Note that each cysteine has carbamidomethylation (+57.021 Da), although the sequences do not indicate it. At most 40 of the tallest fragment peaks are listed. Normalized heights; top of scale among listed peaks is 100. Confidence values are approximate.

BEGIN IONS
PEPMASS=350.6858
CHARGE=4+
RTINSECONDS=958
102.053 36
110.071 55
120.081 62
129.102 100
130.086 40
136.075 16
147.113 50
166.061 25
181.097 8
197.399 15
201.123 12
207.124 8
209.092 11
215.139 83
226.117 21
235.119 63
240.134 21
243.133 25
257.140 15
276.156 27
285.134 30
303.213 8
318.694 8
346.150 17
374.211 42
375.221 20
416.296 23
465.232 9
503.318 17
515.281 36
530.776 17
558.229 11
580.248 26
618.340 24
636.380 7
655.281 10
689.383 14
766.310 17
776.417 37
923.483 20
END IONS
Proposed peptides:
1. LEPHFSADKVEK (prob. 0.99)
Elemental formula: C63H98N16O20
Precursor mass error: -0.2 ppm
Matched intensity: 66%
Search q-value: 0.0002
Neutral mass: 1398.714 Da
Termini: one end was not made by the enzyme
Stretches of unproven order: L1-E2
Ions assigned:
m/z 147.11: y1
m/z 276.16: y2
m/z 375.22: y3
m/z 503.32: y4
m/z 618.34: y5
m/z 689.38: y6
m/z 776.42: y7
m/z 923.48: y8
m/z 530.78: y9++
m/z 243.13: b2
m/z 129.10: y1-H2O
m/z 130.09: y1-NH3
m/z 215.14: a2
m/z 207.12: int. PH-CO
m/z 235.12: int. PH
m/z 257.14: int. HF-CO
m/z 285.13: int. HF
m/z 655.28: int. PHFSAD
m/z 110.07: imm. H
m/z 120.08: imm. F

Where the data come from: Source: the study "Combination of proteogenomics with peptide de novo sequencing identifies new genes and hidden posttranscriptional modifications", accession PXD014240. The sample was taken from Sordaria macrospora. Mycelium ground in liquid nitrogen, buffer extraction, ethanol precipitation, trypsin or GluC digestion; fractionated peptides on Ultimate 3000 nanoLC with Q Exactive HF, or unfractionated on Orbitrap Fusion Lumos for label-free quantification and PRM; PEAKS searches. Sample conditions: strain: R19027 (wild type); genotype: wild type; genome: PRJNA391581; material: mycelium; time: 7 days; medium: BMM liquid medium; method: trypsin digestion, pH 8. Proteins were subjected to digestion with trypsin.